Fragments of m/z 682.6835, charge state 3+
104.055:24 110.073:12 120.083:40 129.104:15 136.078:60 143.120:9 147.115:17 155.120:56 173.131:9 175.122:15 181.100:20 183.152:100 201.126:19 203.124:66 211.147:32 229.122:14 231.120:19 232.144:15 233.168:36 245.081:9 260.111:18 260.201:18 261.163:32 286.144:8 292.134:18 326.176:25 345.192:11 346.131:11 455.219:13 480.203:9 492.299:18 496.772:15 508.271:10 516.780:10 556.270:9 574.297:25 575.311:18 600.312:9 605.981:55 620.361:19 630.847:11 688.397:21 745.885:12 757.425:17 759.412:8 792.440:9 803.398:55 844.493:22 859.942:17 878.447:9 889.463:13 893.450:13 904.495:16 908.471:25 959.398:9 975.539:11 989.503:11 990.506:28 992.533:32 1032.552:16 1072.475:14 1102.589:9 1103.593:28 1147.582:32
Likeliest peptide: VMPIDETLN(+0.98)QFHQFLGR (prob. 99%)
Chemical formula: C92H140N24O27S
Precursor mass error: +12.0 ppm
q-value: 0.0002
Protein: Glycine--tRNA ligase beta subunit (glyS, A0A1D2LCX4)
Protein positions: 517-533
Taxon: Brochothrix thermosphacta
Peak labels:
175.122,y1
232.144,y2
492.299,y4
620.361,y5
757.425,y6
904.495,y7
1032.552,y8
516.780,y8++
1147.582,y9
574.297,y9++
745.885,y12++
803.398,y13++
859.942,y14++
908.471,y15++
605.981,y15+++
231.120,b2
508.271,y8-NH3++
203.124,a2
326.176,PID internal
346.131,DET internal
455.219,PIDE internal
556.270,PIDET internal
104.055,imm M
110.073,imm H
120.083,imm F

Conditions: Conditions of this sample: material: bacterial cells; medium: meat simulation medium; time: exponential growth phase. Proteins were cut into peptides with trypsin. Tandem mass spectra were obtained on Q Exactive HF-X by means of HCD fragmentation.